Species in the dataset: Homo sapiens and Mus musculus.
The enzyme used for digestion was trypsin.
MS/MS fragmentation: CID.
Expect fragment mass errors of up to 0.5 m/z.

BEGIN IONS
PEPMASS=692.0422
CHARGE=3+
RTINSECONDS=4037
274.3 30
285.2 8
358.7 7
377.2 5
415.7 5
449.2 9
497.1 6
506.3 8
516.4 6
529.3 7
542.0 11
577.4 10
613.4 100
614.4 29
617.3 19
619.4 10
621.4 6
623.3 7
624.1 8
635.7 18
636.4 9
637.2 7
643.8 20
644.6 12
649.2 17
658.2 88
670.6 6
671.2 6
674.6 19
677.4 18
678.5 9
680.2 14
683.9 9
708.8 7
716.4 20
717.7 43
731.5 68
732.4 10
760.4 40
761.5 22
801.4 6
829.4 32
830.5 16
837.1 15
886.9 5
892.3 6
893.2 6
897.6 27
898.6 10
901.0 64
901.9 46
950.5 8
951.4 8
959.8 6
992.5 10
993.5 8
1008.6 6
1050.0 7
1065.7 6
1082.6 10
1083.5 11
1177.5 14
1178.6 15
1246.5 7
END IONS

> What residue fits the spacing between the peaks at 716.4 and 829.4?
For a gap of 113.0, the match is leucine or isoleucine (L/I), with residue mass 113.1.

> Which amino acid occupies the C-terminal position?
Arginine [R].

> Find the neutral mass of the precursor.
2073.105 Da, found by subtracting 1.00728 from the m/z and multiplying the difference by 3.

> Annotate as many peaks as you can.
y2 (274.3) | y5 (613.4) | y6 (760.4) | y7 (897.6) | y7++ (449.2) | y9 (1082.6) | y9++ (542.0) | y10++ (623.3) | y11++ (680.2) | y13+++ (529.3) | b3 (617.3) | b4 (716.4) | b5 (829.4) | b6 (992.5) | b8 (1177.5) | b9++ (658.2) | b10++ (731.5) | b13++ (901.0) | b14++ (950.5) | y8-NH3 (1008.6) | a5 (801.4) | y5 iso1 (614.4) | y6 iso1 (761.5) | b5 iso1 (830.5) | y7 iso1 (898.6) | b6 iso1 (993.5)

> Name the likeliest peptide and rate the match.
(tmt)-QMQVLYGQHFPIEVR
Match probability: 99%

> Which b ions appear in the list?
b3, b4, b5, b6, b8, b9, b10, b13 and b14.